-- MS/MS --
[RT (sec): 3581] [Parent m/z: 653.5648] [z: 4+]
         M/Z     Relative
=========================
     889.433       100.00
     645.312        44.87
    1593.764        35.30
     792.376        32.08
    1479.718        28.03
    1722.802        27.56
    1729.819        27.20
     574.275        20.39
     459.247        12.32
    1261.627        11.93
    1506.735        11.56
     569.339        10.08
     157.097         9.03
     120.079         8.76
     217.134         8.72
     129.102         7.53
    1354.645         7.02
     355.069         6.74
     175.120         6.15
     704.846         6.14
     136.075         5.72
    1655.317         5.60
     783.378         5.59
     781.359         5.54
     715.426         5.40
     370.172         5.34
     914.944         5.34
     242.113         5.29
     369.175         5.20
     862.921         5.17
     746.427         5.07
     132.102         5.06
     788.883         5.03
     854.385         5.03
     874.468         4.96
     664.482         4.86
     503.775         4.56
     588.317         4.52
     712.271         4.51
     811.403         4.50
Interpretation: SPGGAGSDTLVRYFANEPFADFHR
Conf.: high, 99%
Could also be: none
Mods: none; Calculated mass: 2610.2251 Da; Intensity explained: 69%; Bonds covered: 12 of 23; Taxon: Homo sapiens; Precursor neutral mass: 2610.230 Da; Order taken from the database: S1-G3, G4-A5, G6-Y13, F22-H23
Peaks accounted for: 889.433 [y_7], 645.312 [y_5], 1593.764 [b_16], 792.376 [y_6], 1479.718 [b_15], 1722.802 [b_17], 574.275 [y_4], 459.247 [y_3], 1261.627 [b_13], 157.097 [a_2], 120.079 [immonium F], 175.120 [y_1], 704.846 [b_14++], 136.075 [immonium Y], 370.172 [b_5], 242.113 [b_3], 788.883 [b_16-NH3++]

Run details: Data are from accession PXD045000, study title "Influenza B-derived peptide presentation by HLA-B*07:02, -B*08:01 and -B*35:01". Source species: Homo sapiens. Conditions of this sample: strain: C1R.B*07:02; material: B-lymphoblastoid cells; genotype: transfected with HLA-B*07:02; treatment: uninfected; extract: HLA class I peptides immunopurified with W6/32 antibody; fraction: pool 6. The experiment did not involve protease digestion of the sample. Acquisition was done on Q Exactive.